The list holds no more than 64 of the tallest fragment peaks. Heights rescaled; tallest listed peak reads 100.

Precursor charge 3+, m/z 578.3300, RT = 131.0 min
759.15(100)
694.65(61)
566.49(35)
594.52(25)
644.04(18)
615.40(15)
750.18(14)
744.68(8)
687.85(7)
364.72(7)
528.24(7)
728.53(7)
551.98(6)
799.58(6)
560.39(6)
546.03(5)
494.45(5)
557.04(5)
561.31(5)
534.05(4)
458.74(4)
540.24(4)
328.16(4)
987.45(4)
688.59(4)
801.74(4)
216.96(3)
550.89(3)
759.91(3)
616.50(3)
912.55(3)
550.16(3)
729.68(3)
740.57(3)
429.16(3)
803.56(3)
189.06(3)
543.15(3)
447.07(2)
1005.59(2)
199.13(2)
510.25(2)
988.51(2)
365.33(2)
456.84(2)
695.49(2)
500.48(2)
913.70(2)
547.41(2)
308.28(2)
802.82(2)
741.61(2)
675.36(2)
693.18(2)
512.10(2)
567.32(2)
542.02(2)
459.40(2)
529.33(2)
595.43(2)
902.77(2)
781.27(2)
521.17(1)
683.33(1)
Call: DTETVFQLALPHLIK(+8) - 99%
Chemical formula: C74[13C]6H129N17[15N]2O23
Monoisotopic mass: 1731.9651 Da
Mass error: +1.8 ppm
Intensity explained: 63%
Bonds covered: 8 of 14
Species: Staphylococcus aureus
Precursor neutral mass: 1731.968 Da
Interpreted peaks:
759.15 → y13++
694.65 → y12++
594.52 → y10++
644.04 → y11++
615.40 → y5+
750.18 → y13-H2O++
528.24 → b5-H2O+
728.53 → y6+
799.58 → y7+
328.16 → b3-H2O+
216.96 → b2+
616.50 → y5+ isotope
912.55 → y8+
729.68 → y6+ isotope
429.16 → b4-H2O+
189.06 → a2+
447.07 → b4+
1005.59 → b9+
199.13 → b2-H2O+
456.84 → y8++
913.70 → y8+ isotope
529.33 → b5-H2O+ isotope

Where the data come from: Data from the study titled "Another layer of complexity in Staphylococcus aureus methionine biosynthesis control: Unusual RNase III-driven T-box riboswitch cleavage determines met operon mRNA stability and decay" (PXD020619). The specimen is from Staphylococcus aureus subsp. aureus str. Newman. Protein digestion was performed with trypsin. MS2 fragmentation method: CID. MS2 resolution: low (0.5 m/z tolerance).